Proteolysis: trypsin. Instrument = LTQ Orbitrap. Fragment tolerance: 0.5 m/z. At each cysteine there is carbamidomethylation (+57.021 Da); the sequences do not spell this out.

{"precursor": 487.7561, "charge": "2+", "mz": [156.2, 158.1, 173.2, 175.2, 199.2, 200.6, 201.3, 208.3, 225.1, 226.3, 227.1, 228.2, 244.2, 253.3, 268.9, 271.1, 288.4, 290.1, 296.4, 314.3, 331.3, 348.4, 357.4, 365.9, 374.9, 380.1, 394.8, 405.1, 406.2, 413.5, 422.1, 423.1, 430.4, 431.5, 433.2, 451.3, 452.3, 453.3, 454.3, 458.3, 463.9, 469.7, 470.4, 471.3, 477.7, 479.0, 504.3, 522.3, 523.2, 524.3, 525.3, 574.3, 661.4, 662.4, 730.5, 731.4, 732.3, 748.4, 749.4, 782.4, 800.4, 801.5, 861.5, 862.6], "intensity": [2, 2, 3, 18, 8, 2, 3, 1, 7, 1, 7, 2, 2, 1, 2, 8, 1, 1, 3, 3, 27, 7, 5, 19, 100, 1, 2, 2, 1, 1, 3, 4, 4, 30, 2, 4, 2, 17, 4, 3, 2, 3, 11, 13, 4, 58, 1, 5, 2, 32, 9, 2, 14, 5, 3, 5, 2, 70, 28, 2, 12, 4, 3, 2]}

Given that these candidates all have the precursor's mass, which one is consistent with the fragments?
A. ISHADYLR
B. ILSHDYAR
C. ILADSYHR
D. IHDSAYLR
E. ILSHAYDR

The answer is E.

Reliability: secure, 99%
Assigned peaks:
- y_1+, 175.2
- a_2+, 199.2
- b_2+, 227.1
- b_3-H2O+, 296.4
- b_3+, 314.3
- y_5++, 331.3
- y_6-H2O++, 365.9
- y_6++, 374.9
- y_7++, 431.5
- b_4-H2O+, 433.2
- b_4+, 451.3
- b_4+ 13C, 452.3
- y_3+, 453.3
- y_3+ 13C, 454.3
- prec-H2O++, 479.0
- b_5+, 522.3
- b_5+ 13C, 523.2
- y_4+, 524.3
- y_4+ 13C, 525.3
- y_5+, 661.4
- y_5+ 13C, 662.4
- y_6-H2O+, 730.5
- y_6-NH3+, 731.4
- y_6-NH3+ 13C, 732.3
- y_6+, 748.4
- y_6+ 13C, 749.4
- b_7+, 800.4
- b_7+ 13C, 801.5
- y_7+, 861.5
- y_7+ 13C, 862.6